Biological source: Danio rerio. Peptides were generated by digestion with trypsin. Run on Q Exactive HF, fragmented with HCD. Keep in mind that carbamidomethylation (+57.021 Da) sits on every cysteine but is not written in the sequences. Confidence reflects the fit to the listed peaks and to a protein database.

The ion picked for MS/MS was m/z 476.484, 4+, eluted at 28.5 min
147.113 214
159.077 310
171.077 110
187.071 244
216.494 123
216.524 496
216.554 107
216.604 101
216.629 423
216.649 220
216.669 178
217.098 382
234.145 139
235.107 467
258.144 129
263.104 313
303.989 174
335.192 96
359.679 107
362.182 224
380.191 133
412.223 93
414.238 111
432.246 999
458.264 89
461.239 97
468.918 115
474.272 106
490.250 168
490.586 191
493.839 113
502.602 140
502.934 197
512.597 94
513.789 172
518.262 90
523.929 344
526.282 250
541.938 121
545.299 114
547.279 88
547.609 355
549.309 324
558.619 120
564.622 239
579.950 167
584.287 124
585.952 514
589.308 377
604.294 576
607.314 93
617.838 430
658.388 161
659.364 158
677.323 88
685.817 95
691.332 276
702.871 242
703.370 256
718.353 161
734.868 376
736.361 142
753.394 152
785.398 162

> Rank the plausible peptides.
1. FDATSM[Oxidation]HARPDIAAQQK: 99%

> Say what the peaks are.
147.113 y1; 474.272 y4; 545.299 y5; 658.388 y6; 513.789 y9^2; 549.309 y10^2; 617.838 y11^2; 412.223 y11^3; 461.239 y12^3; 734.868 y13^2; 490.250 y13^3; 785.398 y14^2; 523.929 y14^3; 547.609 y15^3; 585.952 y16^3; 263.104 b2; 258.144 y2-NH3; 702.871 y13-CH4SO^2; 753.394 y14-CH4SO^2; 235.107 a2; 490.586 y13^3 M+1; 703.370 y13-CH4SO^2 M+1

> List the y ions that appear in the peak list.
y1, y4, y5, y6, y9, y10, y11, y12, y13, y14, y15 and y16.

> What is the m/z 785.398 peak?
m/z 785.398 is labelled y14^2, which refers to the last 14 residues (TSMHARPDIAAQQK), charge 2+.